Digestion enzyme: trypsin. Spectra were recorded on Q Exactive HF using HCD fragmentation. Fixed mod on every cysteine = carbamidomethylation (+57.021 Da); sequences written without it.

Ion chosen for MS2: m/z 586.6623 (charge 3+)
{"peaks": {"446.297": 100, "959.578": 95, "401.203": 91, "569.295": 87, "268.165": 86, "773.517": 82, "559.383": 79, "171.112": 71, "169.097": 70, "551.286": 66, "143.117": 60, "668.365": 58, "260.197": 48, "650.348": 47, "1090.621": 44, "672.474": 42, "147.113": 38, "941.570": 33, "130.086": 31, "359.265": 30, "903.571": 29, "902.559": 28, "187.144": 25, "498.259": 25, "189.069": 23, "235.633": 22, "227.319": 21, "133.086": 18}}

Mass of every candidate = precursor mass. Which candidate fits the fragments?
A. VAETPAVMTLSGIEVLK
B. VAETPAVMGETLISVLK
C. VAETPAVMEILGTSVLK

Selected: B, VAETPAVMGETLISVLK.

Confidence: 99%
Interpreted peaks: 147.113 = y1 | 260.197 = y2 | 359.265 = y3 | 446.297 = y4 | 559.383 = y5 | 672.474 = y6 | 773.517 = y7 | 902.559 = y8 | 959.578 = y9 | 1090.621 = y10 | 171.112 = b2 | 401.203 = b4 | 498.259 = b5 | 569.295 = b6 | 668.365 = b7 | 130.086 = y1-17 | 941.570 = y9-18 | 551.286 = b6-18 | 650.348 = b7-18 | 143.117 = a2 | 169.097 = internal PA | 189.069 = internal MG | 268.165 = internal PAV